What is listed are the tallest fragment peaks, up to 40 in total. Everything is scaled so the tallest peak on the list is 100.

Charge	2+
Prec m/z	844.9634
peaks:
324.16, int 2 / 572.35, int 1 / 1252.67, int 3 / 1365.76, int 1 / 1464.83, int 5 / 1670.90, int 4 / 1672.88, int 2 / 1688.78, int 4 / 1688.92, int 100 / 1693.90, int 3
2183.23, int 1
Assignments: 572.35 y5 | 1252.67 y11 | 1365.76 y12 | 1464.83 y13 | 324.16 b3 | 1688.92 precursor
Candidate peptides:
- SHVISQHQSLLGNIR	0.90
Elemental formula: C72H121N25O22; Share of listed intensity explained: 88%; Precursor neutral mass: 1687.912 Da; Termini: one end was not made by the enzyme

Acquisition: organism=Mus musculus. The study examines the role of Lima1 in mouse embryos and pluripotent stem cells, including its control by the naive pluripotency circuit and its function in membrane blebbing and mitochondrial energetics. This proteomics dataset identifies potential Lima1 interactors by proximity-dependent biotinylation followed by enrichment of biotinylated peptides. The digestion used trypsin. Mass spectrometer used: timsTOF Pro. These are deconvoluted peaks, so an ion of higher charge, the precursor included, can appear at its 1+ m/z.